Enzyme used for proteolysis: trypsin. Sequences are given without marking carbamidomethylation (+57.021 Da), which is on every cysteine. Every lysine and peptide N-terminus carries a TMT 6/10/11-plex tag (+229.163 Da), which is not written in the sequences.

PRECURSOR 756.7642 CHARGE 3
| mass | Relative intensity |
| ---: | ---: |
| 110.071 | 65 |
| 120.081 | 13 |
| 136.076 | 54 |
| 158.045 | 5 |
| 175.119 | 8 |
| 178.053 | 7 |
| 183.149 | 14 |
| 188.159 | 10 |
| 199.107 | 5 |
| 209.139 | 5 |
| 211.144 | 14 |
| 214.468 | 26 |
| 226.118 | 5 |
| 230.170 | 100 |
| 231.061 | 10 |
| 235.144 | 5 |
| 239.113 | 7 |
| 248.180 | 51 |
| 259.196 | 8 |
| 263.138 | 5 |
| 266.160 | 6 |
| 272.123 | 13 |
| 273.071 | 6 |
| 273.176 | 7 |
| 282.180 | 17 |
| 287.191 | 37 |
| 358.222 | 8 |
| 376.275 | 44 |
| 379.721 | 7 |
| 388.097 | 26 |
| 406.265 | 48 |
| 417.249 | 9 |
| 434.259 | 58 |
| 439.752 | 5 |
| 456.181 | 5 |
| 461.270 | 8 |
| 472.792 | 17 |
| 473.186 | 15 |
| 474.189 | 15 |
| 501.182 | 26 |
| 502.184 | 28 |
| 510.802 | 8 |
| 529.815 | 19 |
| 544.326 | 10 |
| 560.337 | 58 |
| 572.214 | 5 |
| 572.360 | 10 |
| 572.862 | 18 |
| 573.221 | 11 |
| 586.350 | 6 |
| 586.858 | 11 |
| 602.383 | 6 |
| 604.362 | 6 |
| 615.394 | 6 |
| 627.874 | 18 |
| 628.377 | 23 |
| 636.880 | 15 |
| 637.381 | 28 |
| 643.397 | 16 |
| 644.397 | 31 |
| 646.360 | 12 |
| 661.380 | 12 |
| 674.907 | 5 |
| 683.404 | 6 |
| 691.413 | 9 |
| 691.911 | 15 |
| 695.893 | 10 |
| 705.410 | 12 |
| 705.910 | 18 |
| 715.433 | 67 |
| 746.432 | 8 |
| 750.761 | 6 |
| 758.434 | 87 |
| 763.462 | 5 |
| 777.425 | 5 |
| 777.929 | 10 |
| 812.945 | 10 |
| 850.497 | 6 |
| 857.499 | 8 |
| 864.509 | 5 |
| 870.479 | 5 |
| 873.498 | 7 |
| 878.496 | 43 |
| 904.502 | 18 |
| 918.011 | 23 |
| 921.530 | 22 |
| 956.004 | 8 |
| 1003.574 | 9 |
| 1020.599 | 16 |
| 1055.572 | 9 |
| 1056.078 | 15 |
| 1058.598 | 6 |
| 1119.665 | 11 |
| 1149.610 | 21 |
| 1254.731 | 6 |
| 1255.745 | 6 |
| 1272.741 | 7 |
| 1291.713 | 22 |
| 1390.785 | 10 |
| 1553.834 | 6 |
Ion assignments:
tag ion	230.17
b5	715.43
b2	434.26
y9^2	560.34
imm(Y)	136.08
a2	406.27
y1	376.28
b6	878.50
b1	287.19
b4	644.40
y16^2	918.01
y11	1291.71
y7	921.53
b9	1149.61
y7-NH3	904.50
int PLA	282.18
y8	1020.60
int PL	211.14
int PL-CO	183.15
int VGD	272.12
imm(F)	120.08
y11^2	646.36
y9	1119.67
y14^2	812.95
y12	1390.79
y12^2	695.89
y8-NH3	1003.57
y8^2	510.80
y5-NH3	746.43
y7^2	461.27
a1	259.20
y3-NH3	602.38
y13	1553.83
prec-H2O^3	750.76
a6	850.50
y13^2	777.43
y6	864.51
int YV-CO	235.14
y5	763.46
int YV	263.14
Possible identities:
  GFPLAYVGDVVGTGSSRK - 0.99
Modifications: only the fixed ones; Molecular formula: C97[13C]8H168N24[15N]2O29; Error: +1.2 ppm; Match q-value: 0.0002; Measured neutral mass: 2267.271 Da